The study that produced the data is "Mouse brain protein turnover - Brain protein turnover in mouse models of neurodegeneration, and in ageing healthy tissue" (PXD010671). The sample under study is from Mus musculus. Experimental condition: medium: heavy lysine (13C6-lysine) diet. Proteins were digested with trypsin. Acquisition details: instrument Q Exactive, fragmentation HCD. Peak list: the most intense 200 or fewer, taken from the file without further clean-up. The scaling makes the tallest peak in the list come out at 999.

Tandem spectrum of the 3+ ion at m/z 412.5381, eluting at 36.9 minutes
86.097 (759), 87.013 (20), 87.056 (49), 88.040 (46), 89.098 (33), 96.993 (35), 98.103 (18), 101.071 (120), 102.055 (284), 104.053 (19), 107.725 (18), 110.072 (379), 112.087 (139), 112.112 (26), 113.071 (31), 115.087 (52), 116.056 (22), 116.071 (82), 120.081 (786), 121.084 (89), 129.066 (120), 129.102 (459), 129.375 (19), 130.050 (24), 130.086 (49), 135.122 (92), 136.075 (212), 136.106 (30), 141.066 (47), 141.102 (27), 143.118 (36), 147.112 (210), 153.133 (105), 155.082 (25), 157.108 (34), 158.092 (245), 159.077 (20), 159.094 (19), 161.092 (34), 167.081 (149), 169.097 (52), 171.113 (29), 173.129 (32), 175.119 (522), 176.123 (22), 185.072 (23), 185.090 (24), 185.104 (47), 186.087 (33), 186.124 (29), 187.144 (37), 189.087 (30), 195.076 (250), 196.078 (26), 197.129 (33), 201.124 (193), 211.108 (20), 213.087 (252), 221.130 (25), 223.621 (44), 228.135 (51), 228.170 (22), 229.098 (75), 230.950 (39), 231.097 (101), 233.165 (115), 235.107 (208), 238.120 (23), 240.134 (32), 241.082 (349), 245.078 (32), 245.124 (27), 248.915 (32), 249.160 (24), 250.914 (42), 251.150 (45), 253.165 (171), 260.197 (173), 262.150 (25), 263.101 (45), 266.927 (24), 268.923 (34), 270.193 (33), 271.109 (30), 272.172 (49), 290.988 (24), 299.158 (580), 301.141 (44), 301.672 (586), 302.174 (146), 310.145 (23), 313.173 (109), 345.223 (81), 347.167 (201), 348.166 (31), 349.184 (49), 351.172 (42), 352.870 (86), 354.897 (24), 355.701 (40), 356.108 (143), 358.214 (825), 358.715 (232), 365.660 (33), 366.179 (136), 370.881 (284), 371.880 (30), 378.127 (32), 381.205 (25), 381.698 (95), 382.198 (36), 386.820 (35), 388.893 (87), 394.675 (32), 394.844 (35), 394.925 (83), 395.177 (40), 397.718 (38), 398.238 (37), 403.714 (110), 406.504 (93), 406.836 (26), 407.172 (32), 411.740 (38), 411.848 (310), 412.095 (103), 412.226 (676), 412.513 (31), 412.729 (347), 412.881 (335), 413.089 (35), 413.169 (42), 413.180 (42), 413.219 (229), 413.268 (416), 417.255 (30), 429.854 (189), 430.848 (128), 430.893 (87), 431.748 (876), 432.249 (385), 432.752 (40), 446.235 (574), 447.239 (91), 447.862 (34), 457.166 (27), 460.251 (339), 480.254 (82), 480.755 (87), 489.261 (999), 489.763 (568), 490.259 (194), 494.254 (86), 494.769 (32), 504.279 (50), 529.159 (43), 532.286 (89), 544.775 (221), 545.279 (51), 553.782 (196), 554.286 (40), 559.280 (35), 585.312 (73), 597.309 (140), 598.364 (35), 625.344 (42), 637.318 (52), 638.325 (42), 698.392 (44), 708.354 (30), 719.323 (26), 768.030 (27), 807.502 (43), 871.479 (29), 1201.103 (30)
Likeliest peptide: EEDFIRPSSR
How sure: confident
Chemical formula: C52H82N16O19
Mass error: -1.4 ppm
Share of listed intensity explained: 47%
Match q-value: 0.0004
Protein: Protein-tyrosine kinase 2-beta (Ptk2b, Q9QVP9)
Position in protein: 781-790
Assigned peaks:
- y1+, 175.119
- y2+, 262.150
- y3+, 349.184
- y4+, 446.235
- y4++, 223.621
- y5++, 301.672
- y6++, 358.214
- y7++, 431.748
- y8++, 489.261
- y9++, 553.782
- y1-H2O+, 157.108
- y1-NH3+, 158.092
- y2-NH3+, 245.124
- y5-NH3+, 585.312
- y6-NH3+, 698.392
- y8-H2O++, 480.254
- y9-H2O++, 544.775
- b2-H2O+, 241.082
- b3-H2O+, 356.108
- a1+, 102.055
- a2+, 231.097
- int DF-CO, 235.107
- int ED, 245.078
- int DF, 263.101
- int IR, 270.193
- int DFIR, 532.286
- imm L/I, 86.097
- imm D, 88.040
- imm R-NH3, 112.087
- imm F, 120.081
- imm F isotope, 121.084
- y1-NH3+ isotope, 159.094
- y1+ isotope, 176.123
- y5++ isotope, 302.174
- y6++ isotope, 358.715
- y7++ isotope, 432.249
- y7++ 2nd isotope, 432.752
- y4+ isotope, 447.239
- y8-H2O++ isotope, 480.755
- y8++ isotope, 489.763
- y9-H2O++ isotope, 545.279
- y9++ isotope, 554.286